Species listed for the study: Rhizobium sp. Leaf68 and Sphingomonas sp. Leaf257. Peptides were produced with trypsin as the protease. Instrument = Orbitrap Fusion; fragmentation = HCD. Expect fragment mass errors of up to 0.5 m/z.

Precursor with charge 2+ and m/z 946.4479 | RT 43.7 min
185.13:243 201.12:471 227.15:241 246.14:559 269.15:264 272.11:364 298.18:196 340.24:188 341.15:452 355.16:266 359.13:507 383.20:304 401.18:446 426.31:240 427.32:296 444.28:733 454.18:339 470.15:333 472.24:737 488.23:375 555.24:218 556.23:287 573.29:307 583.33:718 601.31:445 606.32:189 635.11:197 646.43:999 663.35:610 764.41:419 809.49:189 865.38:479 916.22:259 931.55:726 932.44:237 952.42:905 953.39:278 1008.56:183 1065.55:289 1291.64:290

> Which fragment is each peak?
y2 246.14; y6 606.32; y7 663.35; y8 764.41; y9 865.38; y10 952.42; y11 1065.55; y13 1291.64; y13^2 646.43; b2 201.12; b4 359.13; b5 472.24; b6 601.31; b4-H2O 341.15; b5-H2O 454.18; b6-H2O 583.33; b8-H2O 809.49; a5 444.28; a6 573.29; y10 isotope 953.39

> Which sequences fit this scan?
1. AETGIEPELSTTGGTSDAR 99%

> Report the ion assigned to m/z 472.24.
That peak, m/z 472.24, is b5: the first 5 residues (AETGI), charge 1+.